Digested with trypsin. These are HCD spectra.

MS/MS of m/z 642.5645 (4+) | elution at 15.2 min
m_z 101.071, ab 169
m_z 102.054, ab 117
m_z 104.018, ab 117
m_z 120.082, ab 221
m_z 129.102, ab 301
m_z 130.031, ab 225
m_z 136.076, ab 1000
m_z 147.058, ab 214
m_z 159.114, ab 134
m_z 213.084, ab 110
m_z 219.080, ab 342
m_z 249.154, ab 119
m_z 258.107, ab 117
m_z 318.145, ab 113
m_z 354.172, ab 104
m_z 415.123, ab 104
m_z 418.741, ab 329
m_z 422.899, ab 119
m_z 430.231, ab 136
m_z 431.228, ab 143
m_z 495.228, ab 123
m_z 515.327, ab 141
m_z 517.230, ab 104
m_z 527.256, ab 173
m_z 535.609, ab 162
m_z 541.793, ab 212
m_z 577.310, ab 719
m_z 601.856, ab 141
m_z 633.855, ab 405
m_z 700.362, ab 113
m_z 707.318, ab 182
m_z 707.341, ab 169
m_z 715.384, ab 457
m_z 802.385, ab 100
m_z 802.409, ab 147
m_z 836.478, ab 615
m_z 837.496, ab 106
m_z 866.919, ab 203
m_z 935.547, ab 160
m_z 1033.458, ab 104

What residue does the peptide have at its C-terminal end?
Arginine (R).

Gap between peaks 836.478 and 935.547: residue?
The gap equals 99.069 and corresponds to valine (V), which has a residue mass of 99.068.

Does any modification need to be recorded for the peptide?
Yes, the peptide is modified: propionamide on C9 and oxidation on M13.

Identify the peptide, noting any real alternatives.
* KSVDNYQEC[+71.0371]YLAM[+15.9949]VPSHAVVAR - 90%

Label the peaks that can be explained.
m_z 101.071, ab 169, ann immonium Q
m_z 102.054, ab 117, ann immonium E
m_z 104.018, ab 117, ann unknown
m_z 120.082, ab 221, ann unknown
m_z 129.102, ab 301, ann unknown
m_z 130.031, ab 225, ann unknown
m_z 136.076, ab 1000, ann immonium Y
m_z 147.058, ab 214, ann unknown
m_z 159.114, ab 134, ann unknown
m_z 213.084, ab 110, ann unknown
m_z 219.080, ab 342, ann int AM[+15.9949]
m_z 249.154, ab 119, ann unknown
m_z 258.107, ab 117, ann int QE
m_z 318.145, ab 113, ann unknown
m_z 354.172, ab 104, ann b6²⁺
m_z 415.123, ab 104, ann unknown
m_z 418.741, ab 329, ann y8²⁺
m_z 422.899, ab 119, ann y12³⁺
m_z 430.231, ab 136, ann b4
m_z 431.228, ab 143, ann unknown
m_z 495.228, ab 123, ann int YLAM[+15.9949]
m_z 515.327, ab 141, ann y5
m_z 517.230, ab 104, ann unknown
m_z 527.256, ab 173, ann b5-NH3
m_z 535.609, ab 162, ann unknown
m_z 541.793, ab 212, ann y10²⁺
m_z 577.310, ab 719, ann y11²⁺
m_z 601.856, ab 141, ann y12-CH4SO²⁺
m_z 633.855, ab 405, ann y12²⁺
m_z 700.362, ab 113, ann unknown
m_z 707.318, ab 182, ann unknown
m_z 707.341, ab 169, ann b6
m_z 715.384, ab 457, ann y13²⁺
m_z 802.385, ab 100, ann unknown
m_z 802.409, ab 147, ann y14²⁺
m_z 836.478, ab 615, ann y8
m_z 837.496, ab 106, ann unknown
m_z 866.919, ab 203, ann y15²⁺
m_z 935.547, ab 160, ann y9
m_z 1033.458, ab 104, ann unknown

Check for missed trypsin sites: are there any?
Count: 1. Location: after K1.

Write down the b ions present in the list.
b4 and b6.

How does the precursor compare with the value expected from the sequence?
Compared with the calculated m/z (642.5650), the error amounts to -0.8 ppm.